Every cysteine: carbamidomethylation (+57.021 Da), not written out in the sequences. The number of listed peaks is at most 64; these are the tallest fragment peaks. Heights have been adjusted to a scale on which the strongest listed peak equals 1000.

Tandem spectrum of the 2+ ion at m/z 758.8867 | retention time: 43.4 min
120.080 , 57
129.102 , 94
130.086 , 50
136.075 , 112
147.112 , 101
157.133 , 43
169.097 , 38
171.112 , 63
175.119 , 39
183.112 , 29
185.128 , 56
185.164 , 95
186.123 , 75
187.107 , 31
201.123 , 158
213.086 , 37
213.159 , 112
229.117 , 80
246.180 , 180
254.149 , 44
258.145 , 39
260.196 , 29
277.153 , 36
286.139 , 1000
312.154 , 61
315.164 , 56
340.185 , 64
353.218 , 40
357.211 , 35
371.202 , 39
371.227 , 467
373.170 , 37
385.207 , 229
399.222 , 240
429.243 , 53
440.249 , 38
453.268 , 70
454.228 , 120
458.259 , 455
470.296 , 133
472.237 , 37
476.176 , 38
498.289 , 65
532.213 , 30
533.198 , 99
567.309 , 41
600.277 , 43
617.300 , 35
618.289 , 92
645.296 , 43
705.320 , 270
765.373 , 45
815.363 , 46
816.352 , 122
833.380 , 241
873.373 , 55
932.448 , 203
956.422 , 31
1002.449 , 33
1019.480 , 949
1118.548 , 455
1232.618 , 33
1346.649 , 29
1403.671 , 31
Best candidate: LGDIVSVQSCPDVK (99%)
Modifications: only the fixed ones; Precursor mass error: -1.0 ppm; Intensity explained: 82%; Bond coverage: 12 of 13; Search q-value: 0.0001; From protein: vesicle-fusing ATPase (LOC116302752, A0A6P8IMB3); Protein positions: 91-104; Measured neutral mass: 1515.759 Da
Annotation: 129.102 is y1-18, 130.086 is y1-17, 147.112 is y1, 169.097 is int. VS-18, 171.112 is b2, 185.164 is int. IV-28, 187.107 is int. VS, 201.123 is int. DI-28, 213.086 is int. PD, 213.159 is int. IV, 229.117 is int. DI, 246.180 is y2, 258.145 is a3, 286.139 is b3, 312.154 is int. PDV, 315.164 is int. SVQ, 371.227 is a4, 385.207 is int. GDIV, 399.222 is b4, 440.249 is y4-18, 458.259 is y4, 470.296 is a5, 498.289 is b5, 567.309 is b6-18, 600.277 is y5-18, 618.289 is y5, 705.320 is y6, 815.363 is y7-18, 816.352 is y7-17, 833.380 is y7, 932.448 is y8, 1002.449 is y9-17, 1019.480 is y9, 1118.548 is y10, 1346.649 is y12, 1403.671 is y13

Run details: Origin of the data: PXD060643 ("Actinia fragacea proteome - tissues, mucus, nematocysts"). Species sampled: Actinia fragacea. Sample details: material: nematocysts; extract: SDT buffer protein extract, trypsin digest. The sample was digested using trypsin. The spectra were recorded on Q Exactive HF.